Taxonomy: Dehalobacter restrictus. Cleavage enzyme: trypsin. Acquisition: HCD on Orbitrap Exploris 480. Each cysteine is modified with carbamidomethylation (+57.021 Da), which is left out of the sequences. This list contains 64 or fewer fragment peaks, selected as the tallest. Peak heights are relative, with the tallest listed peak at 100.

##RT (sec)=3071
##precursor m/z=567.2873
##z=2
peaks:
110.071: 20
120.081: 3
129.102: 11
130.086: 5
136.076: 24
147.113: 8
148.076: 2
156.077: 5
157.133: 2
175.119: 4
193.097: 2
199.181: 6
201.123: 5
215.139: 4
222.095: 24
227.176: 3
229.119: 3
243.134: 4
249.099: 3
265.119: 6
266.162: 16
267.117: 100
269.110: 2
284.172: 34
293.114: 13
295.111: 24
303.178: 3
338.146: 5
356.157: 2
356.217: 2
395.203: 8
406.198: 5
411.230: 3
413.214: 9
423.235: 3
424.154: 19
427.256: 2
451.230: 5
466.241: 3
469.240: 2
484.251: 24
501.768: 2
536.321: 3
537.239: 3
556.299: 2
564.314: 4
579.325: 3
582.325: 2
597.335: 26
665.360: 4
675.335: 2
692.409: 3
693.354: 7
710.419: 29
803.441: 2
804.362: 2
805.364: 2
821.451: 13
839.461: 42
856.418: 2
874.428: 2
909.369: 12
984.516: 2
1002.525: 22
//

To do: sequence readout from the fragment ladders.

The neutral mass of the precursor (m/z 567.2873, 2+) is 1132.560 Da.

y series (read from the C-terminus; start 19.018, water plus a proton):
y1 147.113: +128.095 = K
y2 284.172: +137.059 = H
y3 413.214: +129.042 = E
y4 484.251: +71.037 = A
y5 597.335: +113.084 = L/I
y6 710.419: +113.084 = L/I
y7 839.461: +129.042 = E
y8 1002.525: +163.064 = Y
Beyond the last y ion, up to the whole peptide (MH+): 131.04 = M

b ions, from the N-terminus, starting at a proton (1.007):
b2 295.111: +294.104 = perhaps F + M(+15.99), or M + Y (order unknown)
b3 424.154: +129.043 = E
b4 537.239: +113.085 = L/I

Spectrum assigned to MYELLAEHK (calc. 1132.559 Da). Caveat: nothing in these steps tells L from I.

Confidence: 99%
Peak assignments:
mz,ion
110.071,Imm-H
129.102,y1-H2O
130.086,y1-NH3
136.076,Imm-Y
147.113,y1
199.181,int(LL-CO)
215.139,int(EL-CO)
227.176,int(LL)
243.134,int(EL)
265.119,int(YE-CO)
266.162,y2-H2O
267.117,a2
284.172,y2
293.114,int(YE)
295.111,b2
338.146,int(AEH)
356.217,int(ELL)
395.203,y3-H2O
406.198,int(YEL)
411.230,y7-H2O^2
413.214,y3
424.154,b3
427.256,int(ELLA)
451.230,int(LAEH)
466.241,y4-H2O
484.251,y4
501.768,y8^2
537.239,b4
579.325,y5-H2O
597.335,y5
692.409,y6-H2O
710.419,y6
821.451,y7-H2O
839.461,y7
984.516,y8-H2O
1002.525,y8